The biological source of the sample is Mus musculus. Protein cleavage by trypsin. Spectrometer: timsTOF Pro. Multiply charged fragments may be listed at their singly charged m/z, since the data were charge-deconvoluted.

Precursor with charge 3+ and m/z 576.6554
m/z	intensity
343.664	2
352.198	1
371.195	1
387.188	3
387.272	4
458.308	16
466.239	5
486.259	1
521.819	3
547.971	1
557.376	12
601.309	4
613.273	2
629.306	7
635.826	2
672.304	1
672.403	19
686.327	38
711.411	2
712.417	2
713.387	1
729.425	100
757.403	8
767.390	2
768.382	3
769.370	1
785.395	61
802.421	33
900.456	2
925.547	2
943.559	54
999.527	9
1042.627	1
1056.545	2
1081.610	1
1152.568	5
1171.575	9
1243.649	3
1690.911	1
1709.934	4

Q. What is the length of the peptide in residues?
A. It has 15 residues.

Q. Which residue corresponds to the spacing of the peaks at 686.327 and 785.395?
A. Measured gap 99.068 versus residue mass 99.068: a match to valine (V).

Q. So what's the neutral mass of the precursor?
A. 1726.944 Da, from (m/z − 1.00728) × 3.

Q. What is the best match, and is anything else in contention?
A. {"THINYGVK[hydroxyisobutyryl]GDVAVIR": 0.90}

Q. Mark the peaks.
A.
b6++: 343.664
b3+: 352.198
int K[hydroxyisobutyryl]GD: 387.188
y3+: 387.272
y4+: 458.308
b4+: 466.239
int VK[hydroxyisobutyryl]GD: 486.259
y9++: 521.819
y5+: 557.376
a5+: 601.309
b5+: 629.306
b11++: 635.826
y6+: 672.403
b6+: 686.327
y7-H2O+: 711.411
y7+: 729.425
a7+: 757.403
b7-H2O+: 767.390
b7+: 785.395
y8-H2O+: 925.547
y8+: 943.559
b8+: 999.527
y9+: 1042.627
b9+: 1056.545
b10+: 1171.575

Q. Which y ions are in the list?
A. y3, y4, y5, y6, y7, y8 and y9.

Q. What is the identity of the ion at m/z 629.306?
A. At m/z 629.306 the ion is b5+, which denotes the first 5 residues (THINY), charge 1+.